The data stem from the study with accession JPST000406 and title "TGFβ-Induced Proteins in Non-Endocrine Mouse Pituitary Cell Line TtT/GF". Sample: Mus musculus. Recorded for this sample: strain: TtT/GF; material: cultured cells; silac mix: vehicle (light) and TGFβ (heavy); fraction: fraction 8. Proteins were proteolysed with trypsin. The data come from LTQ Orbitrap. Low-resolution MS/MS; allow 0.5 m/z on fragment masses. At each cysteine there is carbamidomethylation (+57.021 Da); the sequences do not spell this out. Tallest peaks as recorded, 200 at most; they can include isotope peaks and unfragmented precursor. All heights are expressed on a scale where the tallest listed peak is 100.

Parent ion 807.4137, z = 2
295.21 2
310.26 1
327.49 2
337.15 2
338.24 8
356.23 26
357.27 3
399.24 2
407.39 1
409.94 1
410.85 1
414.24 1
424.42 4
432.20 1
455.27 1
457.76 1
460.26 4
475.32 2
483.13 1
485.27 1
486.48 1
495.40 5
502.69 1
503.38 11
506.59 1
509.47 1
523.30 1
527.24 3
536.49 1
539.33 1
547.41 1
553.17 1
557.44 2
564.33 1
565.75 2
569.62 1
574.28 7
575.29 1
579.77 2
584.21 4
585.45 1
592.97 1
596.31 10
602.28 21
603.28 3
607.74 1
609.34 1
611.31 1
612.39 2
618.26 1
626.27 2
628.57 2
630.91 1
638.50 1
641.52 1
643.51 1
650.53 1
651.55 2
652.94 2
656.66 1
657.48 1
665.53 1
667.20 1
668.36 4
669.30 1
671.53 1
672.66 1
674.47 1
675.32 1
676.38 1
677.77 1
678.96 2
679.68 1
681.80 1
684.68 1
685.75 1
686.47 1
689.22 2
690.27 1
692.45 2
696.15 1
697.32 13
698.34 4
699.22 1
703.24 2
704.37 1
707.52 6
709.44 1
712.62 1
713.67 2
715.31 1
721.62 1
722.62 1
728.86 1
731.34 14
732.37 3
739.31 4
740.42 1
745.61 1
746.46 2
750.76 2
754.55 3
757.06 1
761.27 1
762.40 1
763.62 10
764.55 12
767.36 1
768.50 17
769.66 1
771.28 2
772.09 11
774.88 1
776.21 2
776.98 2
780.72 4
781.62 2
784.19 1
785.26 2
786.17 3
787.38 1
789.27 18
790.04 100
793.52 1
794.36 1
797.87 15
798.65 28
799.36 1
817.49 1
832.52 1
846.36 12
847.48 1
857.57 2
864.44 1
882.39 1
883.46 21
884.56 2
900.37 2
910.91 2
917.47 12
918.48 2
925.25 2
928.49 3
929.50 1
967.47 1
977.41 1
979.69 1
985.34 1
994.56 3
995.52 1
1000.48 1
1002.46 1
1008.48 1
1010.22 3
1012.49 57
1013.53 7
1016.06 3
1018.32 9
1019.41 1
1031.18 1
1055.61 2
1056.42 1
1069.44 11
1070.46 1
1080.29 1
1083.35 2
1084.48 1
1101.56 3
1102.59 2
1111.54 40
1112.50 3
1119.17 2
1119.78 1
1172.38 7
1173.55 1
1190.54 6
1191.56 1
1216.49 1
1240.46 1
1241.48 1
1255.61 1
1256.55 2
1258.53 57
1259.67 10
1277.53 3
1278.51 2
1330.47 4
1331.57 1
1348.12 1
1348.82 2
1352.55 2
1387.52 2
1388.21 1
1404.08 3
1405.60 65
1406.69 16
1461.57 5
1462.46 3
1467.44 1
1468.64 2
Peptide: AHFFVEDATTASALK[+6.0201] (99%)
Molecular formula: C67[13C]6H110N18O23 | Monoisotopic mass: 1612.8193 Da | Bond coverage: 13 of 14 | Source protein: Nuclear RNA export factor 1 (Nxf1, Q99JX7) | Precursor neutral mass: 1612.813 Da | Order not fixed by the main ion series: A13-L14
Assigned peaks: b3-H2O (338.24), b3 (356.23), b3+i (357.27), y4 (424.42), y5 (495.40), b4 (503.38), a5 (574.28), b5-H2O (584.21), y6 (596.31), b5 (602.28), b5+i (603.28), y7 (697.32), y7+i (698.34), b6 (731.34), b6+i (732.37), y8 (768.50), y8+i (769.66), y14²⁺ (772.09), parent-H2O²⁺ (798.65), b7 (846.36), b7+i (847.48), y9 (883.46), y9+i (884.56), b8 (917.47), b8+i (918.48), y10-H2O (994.56), y10-H2O+i (995.52), y10 (1012.49), y10+i (1013.53), b9 (1018.32), b9+i (1019.41), b10-H2O (1101.56), b10-H2O+i (1102.59), y11 (1111.54), y11+i (1112.50), b11-H2O (1172.38), b11-H2O+i (1173.55), b11 (1190.54), b11+i (1191.56), y12 (1258.53), y12+i (1259.67), b12 (1277.53), b12+i (1278.51), b13-H2O (1330.47), b13-H2O+i (1331.57), y13 (1405.60), y13+i (1406.69), b14 (1461.57), b14+i (1462.46)